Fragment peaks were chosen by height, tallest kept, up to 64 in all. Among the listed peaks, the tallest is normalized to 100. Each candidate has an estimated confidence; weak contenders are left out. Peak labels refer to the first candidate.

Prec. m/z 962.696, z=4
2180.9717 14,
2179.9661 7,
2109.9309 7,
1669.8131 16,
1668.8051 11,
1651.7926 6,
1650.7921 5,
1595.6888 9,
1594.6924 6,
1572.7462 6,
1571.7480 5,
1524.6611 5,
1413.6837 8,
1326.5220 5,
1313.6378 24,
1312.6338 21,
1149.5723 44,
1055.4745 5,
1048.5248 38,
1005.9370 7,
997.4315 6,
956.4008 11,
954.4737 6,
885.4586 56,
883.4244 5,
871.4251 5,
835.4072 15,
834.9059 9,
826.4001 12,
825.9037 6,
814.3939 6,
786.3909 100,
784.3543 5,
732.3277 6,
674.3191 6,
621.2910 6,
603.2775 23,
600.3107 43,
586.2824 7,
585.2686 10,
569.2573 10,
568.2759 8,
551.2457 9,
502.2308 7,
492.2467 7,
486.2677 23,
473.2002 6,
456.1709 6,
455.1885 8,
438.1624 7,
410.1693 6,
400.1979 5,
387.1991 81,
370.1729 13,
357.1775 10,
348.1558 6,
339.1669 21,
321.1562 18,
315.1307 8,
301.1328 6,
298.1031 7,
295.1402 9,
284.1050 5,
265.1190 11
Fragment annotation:
387.1991 y3
486.2677 y4
600.3107 y5
786.3909 y6
885.4586 y7
1048.5248 y8
1149.5723 y9
1312.6338 y10
1413.6837 y11
1571.7480 y13
1668.8051 y14
834.9059 y14++
315.1307 b3
473.2002 b5
586.2824 b6
2179.9661 b22
370.1729 y3-NH3
1650.7921 y14-H2O
825.9037 y14-H2O++
826.4001 y14-NH3++
298.1031 b3-NH3
455.1885 b5-H2O
456.1709 b5-NH3
568.2759 b6-H2O
569.2573 b6-NH3
732.3277 b7-NH3
265.1190 int(TY)
357.1775 int(PGTT)
400.1979 int(VWN)
621.2910 int(PGTTYT)
835.4072 y14++ iso1
1313.6378 y10 iso1
1572.7462 y13 iso1
1651.7926 y14-H2O iso1
1669.8131 y14 iso1
2180.9717 b22 iso1
Best hit: ANEGTLYEDGTSGADKADDVVAPGTTYTYVWNVPDR 90%
PTMs: none; Formula: C167H247N43O62; Share of listed intensity explained: 75%; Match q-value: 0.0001; Protein's organism: Chlamydomonas reinhardtii; Neutral mass: 3846.755 Da; Residues the ladder does not order: A1-E3, G4-T5, Y7-A22, G24-T25, P34-R36

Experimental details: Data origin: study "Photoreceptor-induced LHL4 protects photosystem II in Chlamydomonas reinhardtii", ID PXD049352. Organism of origin: Chlamydomonas reinhardtii. The sample was digested using trypsin. MS used: Orbitrap Exploris 480.